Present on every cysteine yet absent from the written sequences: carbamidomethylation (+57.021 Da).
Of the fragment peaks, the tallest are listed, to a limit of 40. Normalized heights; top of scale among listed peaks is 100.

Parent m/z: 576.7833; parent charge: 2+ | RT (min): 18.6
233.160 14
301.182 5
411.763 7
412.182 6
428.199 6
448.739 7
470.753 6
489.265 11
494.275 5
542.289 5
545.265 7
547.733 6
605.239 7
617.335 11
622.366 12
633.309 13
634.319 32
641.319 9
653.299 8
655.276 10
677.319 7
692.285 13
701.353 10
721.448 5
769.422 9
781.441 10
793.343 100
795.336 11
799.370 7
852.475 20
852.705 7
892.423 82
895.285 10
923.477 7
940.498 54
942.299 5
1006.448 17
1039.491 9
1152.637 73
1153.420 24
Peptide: LFVCGSGEVGK (secure)
Modified residues: only the fixed ones; Chemical formula: C50H81N13O16S; Theoretical neutral mass: 1151.5645 Da; Error: -10.8 ppm; Share of listed intensity explained: 37%; Bond coverage: 6 of 10; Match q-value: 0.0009; Protein match: Bifunctional cytochrome P450/NADPH--P450 reductase (PDIGIT_LOCUS1209, A0A9W4U2V0); Protein positions: 1011-1021; Residues whose order the peaks leave open: G5-S6, G7-G10
Marked peaks:
233.160 14 a2
301.182 5 none
411.763 7 none
412.182 6 none
428.199 6 none
448.739 7 none
470.753 6 none
489.265 11 y5
494.275 5 none
542.289 5 none
545.265 7 none
547.733 6 none
605.239 7 none
617.335 11 none
622.366 12 none
633.309 13 y7
634.319 32 none
641.319 9 none
653.299 8 none
655.276 10 none
677.319 7 none
692.285 13 none
701.353 10 none
721.448 5 none
769.422 9 none
781.441 10 none
793.343 100 y8
795.336 11 none
799.370 7 none
852.475 20 none
852.705 7 none
892.423 82 y9
895.285 10 none
923.477 7 none
940.498 54 none
942.299 5 none
1006.448 17 b10
1039.491 9 y10
1152.637 73 none
1153.420 24 none

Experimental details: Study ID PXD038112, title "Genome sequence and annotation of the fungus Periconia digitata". Organism(s): Periconia digitata. The sample: strain: Y3 (CNCM I-4278); material: mycelium. For digestion, trypsin was used. The experiment used timsTOF Pro as its mass spectrometer.